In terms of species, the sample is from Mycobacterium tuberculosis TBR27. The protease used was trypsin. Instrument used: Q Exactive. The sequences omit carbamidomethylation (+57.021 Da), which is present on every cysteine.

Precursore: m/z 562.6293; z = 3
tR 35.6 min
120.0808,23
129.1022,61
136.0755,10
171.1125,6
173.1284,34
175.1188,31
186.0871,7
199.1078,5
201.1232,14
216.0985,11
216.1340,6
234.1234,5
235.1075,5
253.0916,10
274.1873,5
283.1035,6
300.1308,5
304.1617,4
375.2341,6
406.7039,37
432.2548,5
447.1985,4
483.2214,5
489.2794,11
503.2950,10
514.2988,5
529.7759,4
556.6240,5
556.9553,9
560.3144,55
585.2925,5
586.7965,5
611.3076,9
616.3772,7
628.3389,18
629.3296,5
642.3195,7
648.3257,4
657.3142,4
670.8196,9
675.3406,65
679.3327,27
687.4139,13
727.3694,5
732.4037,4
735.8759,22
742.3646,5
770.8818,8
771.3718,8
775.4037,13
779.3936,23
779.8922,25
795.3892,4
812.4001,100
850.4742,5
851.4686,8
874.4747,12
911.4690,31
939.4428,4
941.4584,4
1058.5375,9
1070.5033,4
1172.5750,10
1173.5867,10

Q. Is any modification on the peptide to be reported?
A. No modifications to list.

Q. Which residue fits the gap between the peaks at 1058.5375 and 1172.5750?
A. The two peaks differ by 114.0375; this matches asparagine (N), residue mass 114.0429.

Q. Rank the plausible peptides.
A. {"KSLGQNFVHDANTVR": 0.99}

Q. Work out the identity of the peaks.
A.
120.0808: imm(F)
171.1125: internal-LG
173.1284: internal-SL-CO
175.1188: y1
186.0871: internal-GQ
199.1078: b2-NH3
201.1232: internal-SL
216.0985: internal-NT
216.1340: b2
253.0916: internal-HD
274.1873: y2
300.1308: internal-GQN
375.2341: y3
406.7039: y7++
447.1985: internal-GQNF
489.2794: y4
514.2988: b5
529.7759: y9++
556.6240: parent-H2O+++
556.9553: parent-NH3+++
560.3144: y5
586.7965: y10++
628.3389: b6
670.8196: y12-NH3++
675.3406: y6
679.3327: y12++
735.8759: y13++
770.8818: y14-NH3++
771.3718: y14-NH3++ M+1
775.4037: b7
779.3936: y14++
779.8922: y14++ M+1
812.4001: y7
874.4747: b8
911.4690: y8
1058.5375: y9
1172.5750: y10
1173.5867: y10 M+1

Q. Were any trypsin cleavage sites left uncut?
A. Cleavage was missed after K1, for a total of 1.

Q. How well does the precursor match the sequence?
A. Calculated m/z 562.6288 implies an error of +0.9 ppm.

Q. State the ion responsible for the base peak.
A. The peak at m/z 812.4001 is y7: the last 7 residues (HDANTVR), charge 1+.